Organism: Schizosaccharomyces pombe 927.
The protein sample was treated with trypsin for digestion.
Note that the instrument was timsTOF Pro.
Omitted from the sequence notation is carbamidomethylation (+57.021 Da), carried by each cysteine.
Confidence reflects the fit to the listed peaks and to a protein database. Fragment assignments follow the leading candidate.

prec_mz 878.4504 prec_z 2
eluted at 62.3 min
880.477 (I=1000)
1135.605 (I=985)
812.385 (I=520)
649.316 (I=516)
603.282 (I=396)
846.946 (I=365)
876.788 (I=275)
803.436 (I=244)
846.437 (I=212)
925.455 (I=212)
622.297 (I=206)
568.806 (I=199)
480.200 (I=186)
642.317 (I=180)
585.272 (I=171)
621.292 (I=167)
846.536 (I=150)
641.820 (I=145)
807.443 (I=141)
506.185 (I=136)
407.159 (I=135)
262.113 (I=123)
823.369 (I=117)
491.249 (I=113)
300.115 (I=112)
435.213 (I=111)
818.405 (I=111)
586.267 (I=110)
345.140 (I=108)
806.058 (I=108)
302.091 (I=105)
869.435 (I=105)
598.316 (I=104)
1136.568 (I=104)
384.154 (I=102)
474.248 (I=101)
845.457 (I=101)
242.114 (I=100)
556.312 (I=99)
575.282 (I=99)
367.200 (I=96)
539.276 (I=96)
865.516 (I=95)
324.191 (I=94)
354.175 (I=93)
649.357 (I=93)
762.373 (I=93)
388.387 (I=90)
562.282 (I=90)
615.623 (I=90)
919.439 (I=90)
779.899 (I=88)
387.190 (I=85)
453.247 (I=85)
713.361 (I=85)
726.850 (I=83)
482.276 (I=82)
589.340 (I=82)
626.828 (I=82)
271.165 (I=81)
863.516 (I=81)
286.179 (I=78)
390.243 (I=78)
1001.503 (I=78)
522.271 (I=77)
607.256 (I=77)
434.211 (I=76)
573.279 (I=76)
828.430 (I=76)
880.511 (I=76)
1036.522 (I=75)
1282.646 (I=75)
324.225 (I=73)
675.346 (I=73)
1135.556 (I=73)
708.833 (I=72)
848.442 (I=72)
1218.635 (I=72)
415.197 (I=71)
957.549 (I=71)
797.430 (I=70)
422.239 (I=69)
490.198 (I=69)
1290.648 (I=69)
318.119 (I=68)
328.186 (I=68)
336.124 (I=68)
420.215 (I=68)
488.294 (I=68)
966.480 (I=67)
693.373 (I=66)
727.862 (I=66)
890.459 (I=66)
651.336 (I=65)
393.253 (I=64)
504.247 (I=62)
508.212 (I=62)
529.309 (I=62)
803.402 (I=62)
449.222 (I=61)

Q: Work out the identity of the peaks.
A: 491.249 y_5, 562.282 y_6 +A, 649.316 y_7 +S, 812.385 y_8 +Y, 925.455 y_9 +I, 1135.605 y_11 +PI, 1282.646 y_12 +M[Oxidation], 641.820 y_12(2+), 286.179 b_3 +TLA, 474.248 b_5 +ST, 621.292 b_6 +M[Oxidation], 387.190 y_4-NH3, 1218.635 y_12-CH4SO, 726.850 y_14-H2O(2+), 762.373 y_15-H2O(2+), 603.282 b_6-H2O, 880.511 b_9-CH4SO, 869.435 precursor-H2O(2+), 336.124 STM[Oxidation] internal, 345.140 ASDA internal, 407.159 ASTM[Oxidation] internal, 642.317 y_12(2+) isotope

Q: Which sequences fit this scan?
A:
#1 TLASTM[Oxidation]PIIYSASDAAK	very strong

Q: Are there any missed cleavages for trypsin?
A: No, none.

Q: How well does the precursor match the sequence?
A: Calculated m/z 878.4453 implies an error of +5.8 ppm.